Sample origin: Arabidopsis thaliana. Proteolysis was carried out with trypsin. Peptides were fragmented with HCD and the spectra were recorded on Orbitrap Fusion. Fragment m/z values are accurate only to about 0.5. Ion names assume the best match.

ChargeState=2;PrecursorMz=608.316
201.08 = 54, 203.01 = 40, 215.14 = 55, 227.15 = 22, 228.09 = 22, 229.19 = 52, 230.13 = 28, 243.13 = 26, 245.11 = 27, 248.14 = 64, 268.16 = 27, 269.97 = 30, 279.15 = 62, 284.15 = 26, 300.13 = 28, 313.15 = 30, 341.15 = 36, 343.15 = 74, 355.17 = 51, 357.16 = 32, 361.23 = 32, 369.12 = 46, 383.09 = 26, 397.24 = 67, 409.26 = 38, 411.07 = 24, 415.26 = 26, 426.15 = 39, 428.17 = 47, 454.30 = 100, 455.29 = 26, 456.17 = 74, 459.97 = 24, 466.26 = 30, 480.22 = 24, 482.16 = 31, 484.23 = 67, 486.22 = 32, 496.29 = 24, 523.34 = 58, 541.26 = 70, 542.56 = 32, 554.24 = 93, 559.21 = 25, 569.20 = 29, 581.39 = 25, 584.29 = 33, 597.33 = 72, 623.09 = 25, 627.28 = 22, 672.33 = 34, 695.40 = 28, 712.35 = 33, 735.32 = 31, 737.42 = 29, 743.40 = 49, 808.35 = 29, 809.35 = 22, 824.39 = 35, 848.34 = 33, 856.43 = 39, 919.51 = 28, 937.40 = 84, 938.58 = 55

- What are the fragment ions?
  [(279.15, "y2 +IF"), (269.97, "b3 +DGP"), (341.15, "b4 +A"), (454.30, "b5 +L"), (541.26, "b6 +S"), (737.42, "b8 +PV"), (808.35, "b9 +A"), (937.40, "b10 +E"), (919.51, "b10-H2O"), (313.15, "a4"), (455.29, "b5 iso1"), (938.58, "b10 iso1")]

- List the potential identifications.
  DGPALSPVAEIF, probability 99%